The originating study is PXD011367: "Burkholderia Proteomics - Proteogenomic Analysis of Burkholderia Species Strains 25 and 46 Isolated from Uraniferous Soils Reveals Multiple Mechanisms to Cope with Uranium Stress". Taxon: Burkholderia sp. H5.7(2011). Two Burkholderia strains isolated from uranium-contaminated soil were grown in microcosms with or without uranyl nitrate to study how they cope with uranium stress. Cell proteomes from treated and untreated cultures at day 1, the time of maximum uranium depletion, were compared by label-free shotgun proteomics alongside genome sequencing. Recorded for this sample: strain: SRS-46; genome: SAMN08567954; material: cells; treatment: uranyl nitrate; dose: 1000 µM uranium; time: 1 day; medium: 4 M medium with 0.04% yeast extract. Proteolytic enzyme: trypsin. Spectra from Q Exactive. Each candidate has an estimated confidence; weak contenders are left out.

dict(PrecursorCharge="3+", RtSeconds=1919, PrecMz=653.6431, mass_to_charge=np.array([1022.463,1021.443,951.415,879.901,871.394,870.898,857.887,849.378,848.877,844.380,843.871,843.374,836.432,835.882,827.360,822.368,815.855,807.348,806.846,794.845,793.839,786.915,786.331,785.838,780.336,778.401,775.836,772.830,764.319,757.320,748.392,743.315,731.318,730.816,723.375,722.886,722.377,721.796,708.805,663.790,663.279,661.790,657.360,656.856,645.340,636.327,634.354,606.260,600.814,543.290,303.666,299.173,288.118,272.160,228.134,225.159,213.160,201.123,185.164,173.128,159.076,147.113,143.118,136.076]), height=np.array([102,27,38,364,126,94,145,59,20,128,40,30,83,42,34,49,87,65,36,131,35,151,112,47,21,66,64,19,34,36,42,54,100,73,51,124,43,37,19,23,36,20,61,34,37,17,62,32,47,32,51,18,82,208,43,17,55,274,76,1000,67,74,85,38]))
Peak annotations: 147.113: y1, 634.354: y5, 748.392: y6, 730.816: y13++, 794.845: y14++, 844.380: y15++, 879.901: y16++, 201.123: b2, 272.160: b3, 785.838: y14-H2O++, 786.331: y14-NH3++, 870.898: y16-H2O++, 871.394: y16-NH3++, 173.128: a2, 228.134: internal-VQ, 299.173: internal-AVQ, 136.076: imm(Y), 731.318: y13++ 13C
Best hit: SIAVQAATNTTDNPQYVK and a calcium ion in place of two protons (+37.947 Da), position not fixed by the fragments
Assignment confidence: weak, 40%
Other candidates: none found